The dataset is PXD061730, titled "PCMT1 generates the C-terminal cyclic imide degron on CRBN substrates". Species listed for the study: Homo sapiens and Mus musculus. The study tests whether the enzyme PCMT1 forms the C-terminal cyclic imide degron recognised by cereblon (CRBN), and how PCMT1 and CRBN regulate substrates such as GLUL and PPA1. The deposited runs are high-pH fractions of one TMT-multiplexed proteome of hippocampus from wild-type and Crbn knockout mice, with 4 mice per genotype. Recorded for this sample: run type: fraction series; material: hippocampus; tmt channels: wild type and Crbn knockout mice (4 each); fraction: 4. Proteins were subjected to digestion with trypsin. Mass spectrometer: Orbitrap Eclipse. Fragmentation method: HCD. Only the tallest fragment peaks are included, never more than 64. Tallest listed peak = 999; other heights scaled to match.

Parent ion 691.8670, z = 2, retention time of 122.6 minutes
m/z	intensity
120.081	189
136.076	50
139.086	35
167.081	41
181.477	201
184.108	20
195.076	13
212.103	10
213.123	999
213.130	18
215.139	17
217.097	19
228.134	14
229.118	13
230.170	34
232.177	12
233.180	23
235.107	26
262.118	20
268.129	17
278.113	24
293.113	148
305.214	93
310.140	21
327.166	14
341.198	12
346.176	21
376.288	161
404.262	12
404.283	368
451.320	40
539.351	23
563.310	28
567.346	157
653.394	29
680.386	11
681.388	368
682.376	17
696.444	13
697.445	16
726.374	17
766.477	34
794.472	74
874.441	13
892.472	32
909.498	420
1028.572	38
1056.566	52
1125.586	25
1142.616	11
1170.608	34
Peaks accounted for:
120.081 → imm(F)
136.076 → imm(Y)
184.108 → internal NP-CO
212.103 → internal NP
213.123 → y2
228.134 → internal NL
229.118 → internal LD
262.118 → internal FN
278.113 → internal YN
305.214 → tag ion
310.140 → y3-NH3
327.166 → y3
376.288 → a1
404.283 → b1
539.351 → a2
567.346 → b2
653.394 → a3
681.388 → b3
766.477 → a4
794.472 → b4
892.472 → b5-NH3
909.498 → b5
1028.572 → a6
1056.566 → b6
1142.616 → a7
1170.608 → b7
Match: (+304.21)-VYNLDFNPP, 0.99
Modified residues: a TMTpro tag on the N-terminus
Monoisotopic mass: 1381.7203 Da
Mass error: -0.6 ppm
Intensity explained: 80%
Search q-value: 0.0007
Specificity: one end was not made by the enzyme